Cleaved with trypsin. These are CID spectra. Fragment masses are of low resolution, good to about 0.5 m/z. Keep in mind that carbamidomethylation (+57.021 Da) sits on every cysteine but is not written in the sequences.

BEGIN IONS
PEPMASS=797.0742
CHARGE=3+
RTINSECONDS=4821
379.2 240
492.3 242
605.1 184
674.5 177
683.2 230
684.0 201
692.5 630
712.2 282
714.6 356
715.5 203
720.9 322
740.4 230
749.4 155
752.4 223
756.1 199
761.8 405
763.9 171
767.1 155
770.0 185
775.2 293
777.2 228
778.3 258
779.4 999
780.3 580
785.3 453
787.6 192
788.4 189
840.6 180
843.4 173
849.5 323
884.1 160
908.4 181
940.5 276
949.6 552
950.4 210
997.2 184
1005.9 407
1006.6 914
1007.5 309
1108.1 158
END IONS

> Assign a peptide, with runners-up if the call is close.
FNLGGHNSPVCSLGGISSLLGFR, near certain, 99%

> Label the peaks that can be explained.
379.2 y3 | 492.3 y4 | 779.4 y7 | 949.6 y9 | 1006.6 y10 | 720.9 b14 2+ | 749.4 b15 2+ | 849.5 b17 2+ | 1005.9 b20 2+ | 1108.1 b22 2+ | 840.6 b17-H2O 2+ | 884.1 b18-H2O 2+ | 940.5 b19-H2O 2+ | 997.2 b20-H2O 2+ | 692.5 b13 2+ or y6 | 740.4 b7 or b15-H2O 2+ | 780.3 y7 isotope | 950.4 y9 isotope | 1007.5 y10 isotope

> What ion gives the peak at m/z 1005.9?
The peak at m/z 1005.9 is b20 2+: the first 20 residues (FNLGGHNSPVCSLGGISSLL), charge 2+.

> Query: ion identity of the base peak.
That's y7 at m/z 779.4, in other words the last 7 residues (SSLLGFR), charge 1+.

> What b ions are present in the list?
b14, b15, b17, b20 and b22.